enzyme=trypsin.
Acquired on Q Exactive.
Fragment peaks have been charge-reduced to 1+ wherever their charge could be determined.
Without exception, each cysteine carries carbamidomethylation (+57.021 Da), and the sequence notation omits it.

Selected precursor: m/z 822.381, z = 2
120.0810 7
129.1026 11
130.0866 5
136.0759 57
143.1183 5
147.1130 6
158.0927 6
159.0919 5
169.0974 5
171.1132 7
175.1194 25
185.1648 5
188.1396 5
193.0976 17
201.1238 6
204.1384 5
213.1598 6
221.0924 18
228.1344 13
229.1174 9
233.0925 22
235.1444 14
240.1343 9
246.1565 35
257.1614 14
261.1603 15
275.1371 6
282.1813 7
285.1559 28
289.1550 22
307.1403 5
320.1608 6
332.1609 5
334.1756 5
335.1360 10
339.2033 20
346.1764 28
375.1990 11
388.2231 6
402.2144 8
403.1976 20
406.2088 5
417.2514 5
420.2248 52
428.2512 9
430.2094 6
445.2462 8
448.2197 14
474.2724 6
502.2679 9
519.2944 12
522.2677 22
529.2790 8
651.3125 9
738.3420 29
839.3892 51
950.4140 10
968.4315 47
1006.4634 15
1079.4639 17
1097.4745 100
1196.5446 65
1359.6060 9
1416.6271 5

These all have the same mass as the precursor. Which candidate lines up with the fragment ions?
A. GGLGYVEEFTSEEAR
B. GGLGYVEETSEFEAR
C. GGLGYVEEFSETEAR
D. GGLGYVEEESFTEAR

Candidate B.

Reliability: almost certain
Labelled peaks: 1097.4745: y9, 1196.5446: y10, 136.0759: Y immonium, 420.2248: a5, 839.3892: y7, 968.4315: y8, 246.1565: y2, 738.3420: y6, 285.1559: b4, 175.1194: y1, 522.2677: y4, 221.0924: int GY, 1079.4639: y9-18, 193.0976: int GY-28, 448.2197: b5, 257.1614: a4, 228.1344: b3, 375.1990: y3, 950.4140: y8-18, 651.3125: y5, 1359.6060: y11, 229.1174: int VE, 529.2790: b6-18, 171.1132: int GL, 120.0810: F immonium, 201.1238: int VE-28, 320.1608: int GYV, 158.0927: y1-17, 430.2094: b5-18, 1416.6271: y12, 334.1756: int LGY, 143.1183: int GL-28